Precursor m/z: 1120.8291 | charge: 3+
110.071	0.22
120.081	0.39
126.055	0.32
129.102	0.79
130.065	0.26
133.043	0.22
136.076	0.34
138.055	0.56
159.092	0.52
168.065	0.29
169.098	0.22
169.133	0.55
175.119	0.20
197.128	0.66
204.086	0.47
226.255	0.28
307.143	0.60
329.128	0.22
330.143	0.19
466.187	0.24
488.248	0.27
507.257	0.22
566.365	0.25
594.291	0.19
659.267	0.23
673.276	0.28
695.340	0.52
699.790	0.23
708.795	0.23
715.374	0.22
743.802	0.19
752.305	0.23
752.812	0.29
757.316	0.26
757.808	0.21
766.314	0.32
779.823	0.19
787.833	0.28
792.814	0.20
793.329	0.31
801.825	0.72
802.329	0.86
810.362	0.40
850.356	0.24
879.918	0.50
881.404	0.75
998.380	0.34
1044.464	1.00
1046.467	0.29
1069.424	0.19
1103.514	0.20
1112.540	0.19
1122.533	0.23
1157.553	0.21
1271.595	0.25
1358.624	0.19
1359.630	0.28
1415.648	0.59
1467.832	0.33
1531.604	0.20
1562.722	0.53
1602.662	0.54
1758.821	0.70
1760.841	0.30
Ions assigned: y(2) +C(+57.02)K = 307.143, y(4) +SI = 507.257, y(5) +S = 594.291, y(6) +T = 695.340, y(7) +D = 810.362, y(8) +A = 881.404, y(9) +Y = 1044.464, y(10) +I = 1157.553, y(11) +N = 1271.595, y(12) +S = 1358.624, y(13) +G = 1415.648, y(14) +F = 1562.722, y(16) +PV = 1758.821, y(16)++ = 879.918, b(3) +C(+57.02)PA = 329.128, b(4) +H = 466.187, b(8) = 998.380, b(11)++ +PSY = 673.276, b(12) +W = 1531.604, b(12)++ = 766.314, b(13) +A = 1602.662, b(13)++ = 801.825, b(14)++ +P = 850.356, y(1)-H2O = 129.102, y(24)-NH3++ = 1359.630, b(13)-H2O++ = 792.814, a(1) = 133.043, int(PA) = 169.098, int(PV-CO) = 169.133, int(PV) = 197.128, int(PVFGS) = 488.248, imm(H) = 110.071, imm(F) = 120.081, imm(Y) = 136.076, imm(W) = 159.092, b(13)++ M+1 = 802.329
Peptide call: C(+57.02)PAHC(+57.02)KDEPSYWAPVFGSNIYADTSSIC(+57.02)K (confidence 99%)
Modified residues: carbamidomethylation on C1, carbamidomethylation on C5 and carbamidomethylation on C28; Molecular formula: C147H214N38O47S3; Matched intensity: 67%; Bonds covered: 19 of 28; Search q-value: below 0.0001; Precursor neutral mass: 3359.465 Da

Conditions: Protein digestion was performed with trypsin. Instrument | Orbitrap Exploris 480.